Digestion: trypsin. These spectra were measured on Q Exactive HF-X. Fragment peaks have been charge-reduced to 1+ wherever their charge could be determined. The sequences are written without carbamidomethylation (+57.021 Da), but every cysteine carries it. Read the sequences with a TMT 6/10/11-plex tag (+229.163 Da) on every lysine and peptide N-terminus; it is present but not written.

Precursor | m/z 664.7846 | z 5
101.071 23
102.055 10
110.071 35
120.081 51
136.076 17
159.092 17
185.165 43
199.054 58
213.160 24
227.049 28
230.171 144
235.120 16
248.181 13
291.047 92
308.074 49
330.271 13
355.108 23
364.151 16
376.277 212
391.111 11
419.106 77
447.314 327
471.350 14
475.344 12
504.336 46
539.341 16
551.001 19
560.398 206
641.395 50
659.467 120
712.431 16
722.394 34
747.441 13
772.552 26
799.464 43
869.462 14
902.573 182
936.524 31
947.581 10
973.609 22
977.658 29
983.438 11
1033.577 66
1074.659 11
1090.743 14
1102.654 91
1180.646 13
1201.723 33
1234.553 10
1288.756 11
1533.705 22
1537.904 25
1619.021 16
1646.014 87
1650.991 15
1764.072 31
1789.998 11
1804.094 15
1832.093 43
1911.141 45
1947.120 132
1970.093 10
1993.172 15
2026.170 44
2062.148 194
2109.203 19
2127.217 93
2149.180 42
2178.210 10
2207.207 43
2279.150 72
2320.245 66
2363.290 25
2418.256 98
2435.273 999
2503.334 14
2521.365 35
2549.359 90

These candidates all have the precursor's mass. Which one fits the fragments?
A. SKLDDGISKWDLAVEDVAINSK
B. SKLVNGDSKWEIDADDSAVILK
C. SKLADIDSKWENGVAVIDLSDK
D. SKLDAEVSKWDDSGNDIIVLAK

D = SKLDAEVSKWDDSGNDIIVLAK. The matched b and y ions number 2 for A, 3 for B, 6 for C and 17 for D.

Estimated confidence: 99%
Ion assignments: Imm-E 102.06; Imm-W 159.09; int IV-28 185.17; int IV 213.16; intact tag 230.17; y1 376.28; y2 447.31; int KL 471.35; y3 560.40; y4 659.47; y5 772.55; b4 902.57; b5 973.61; a6 1074.66; b6 1102.65; b7 1201.72; b8 1288.76; b9 1646.01; a10 1804.09; b10 1832.09; b11 1947.12; b12 2062.15; b13 2149.18; b15 2320.25; b16-17 2418.26; b16 2435.27